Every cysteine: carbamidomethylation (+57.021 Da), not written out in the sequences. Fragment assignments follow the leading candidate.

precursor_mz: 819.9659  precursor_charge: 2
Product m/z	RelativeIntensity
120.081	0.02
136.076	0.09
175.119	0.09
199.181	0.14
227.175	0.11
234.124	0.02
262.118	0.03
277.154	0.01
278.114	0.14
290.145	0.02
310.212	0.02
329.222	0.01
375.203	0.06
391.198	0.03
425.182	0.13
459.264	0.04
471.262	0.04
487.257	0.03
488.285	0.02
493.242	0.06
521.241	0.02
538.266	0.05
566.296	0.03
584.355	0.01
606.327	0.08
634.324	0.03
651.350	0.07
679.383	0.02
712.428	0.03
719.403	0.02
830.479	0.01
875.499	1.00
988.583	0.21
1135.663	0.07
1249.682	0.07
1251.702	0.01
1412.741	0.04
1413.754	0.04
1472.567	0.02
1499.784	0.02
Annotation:
ion	m/z
y1	175.119
y2	290.145
y4	566.296
y5	679.383
y7	875.499
y8	988.583
y9	1135.663
y10	1249.682
y11	1412.741
b2	227.175
b5	651.350
b4-NH3	487.257
b5-NH3	634.324
a2	199.181
int. NF-CO	234.124
int. NF	262.118
int. LY	277.154
int. YN	278.114
int. IPV	310.212
int. NFI	375.203
int. LYN	391.198
int. YNF	425.182
int. LYNF	538.266
immonium F	120.081
immonium Y	136.076
y11 isotope	1413.754
Leading candidate: LLYNFIPVLYIDR
Reliability: confident, 99%
Mods: none; Molecular formula: C81H123N17O19; Calculated monoisotopic mass: 1637.9181 Da; Explained intensity: 87%; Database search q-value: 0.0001; Protein match: Rhoptry protein ROP14 (PF3D7_0613300, C6KSX6); Protein positions: 736-748; Organism: Plasmodium falciparum; Observed mass: 1637.917 Da; Order not fixed by the main ion series: P7-V8, Y10-I11

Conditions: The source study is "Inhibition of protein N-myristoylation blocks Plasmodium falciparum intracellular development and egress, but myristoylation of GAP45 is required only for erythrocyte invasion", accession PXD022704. Taxonomy: Plasmodium falciparum 3D7. Conditions of this sample: strain: 3D7; material: schizont-stage parasites (saponin-lysed infected erythrocytes); treatment: vehicle (DMSO); time: 11 hours labelling, 34 to 45 hours post-invasion; medium: RPMI 1640 with Albumax II; extract: YnMyr-labelled proteins, neutravidin enriched. Digest: trypsin. Instrument | Q Exactive.